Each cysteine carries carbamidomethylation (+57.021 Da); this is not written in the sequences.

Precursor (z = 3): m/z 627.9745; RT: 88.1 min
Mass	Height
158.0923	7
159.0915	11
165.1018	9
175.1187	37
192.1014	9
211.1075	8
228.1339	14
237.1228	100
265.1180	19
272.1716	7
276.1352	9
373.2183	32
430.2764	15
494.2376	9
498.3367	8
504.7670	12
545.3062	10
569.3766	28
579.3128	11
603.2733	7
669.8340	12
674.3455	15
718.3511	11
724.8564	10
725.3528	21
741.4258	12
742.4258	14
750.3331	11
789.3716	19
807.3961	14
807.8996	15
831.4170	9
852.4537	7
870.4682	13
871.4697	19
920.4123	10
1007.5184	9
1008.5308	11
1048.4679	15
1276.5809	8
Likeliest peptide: VQALGHDLGAMDEDALAR
Confidence in the match: high
Formula: C78H128N24O28S
Mass error: -1.8 ppm
Explained intensity: 25%
Cleavages seen: 9 of 17
Protein: ABC transporter, ATP-binding protein (SPO0434, Q5LWA8)
Protein positions: 66-83
Taxon: Ruegeria pomeroyi
Order taken from the database: V1-Q2, A3-H6, D7-L8, G9-A10, A15-A17
Interpreted peaks: 175.1187 is y1 | 789.3716 is y7 | 430.2764 is y4 | 1048.4679 is y10 | 674.3455 is y6 | 228.1339 is b2 | 920.4123 is y8 | 545.3062 is y5 | 1276.5809 is y12 | 211.1075 is b2-NH3 | 158.0923 is y1-NH3

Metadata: Organisms in this study: Alteromonas macleodii and Ruegeria pomeroyi DSS-3. Sample details: strain: DSS-3; material: cells; medium: acetate. Protease used: trypsin. Which instrument? Orbitrap Fusion.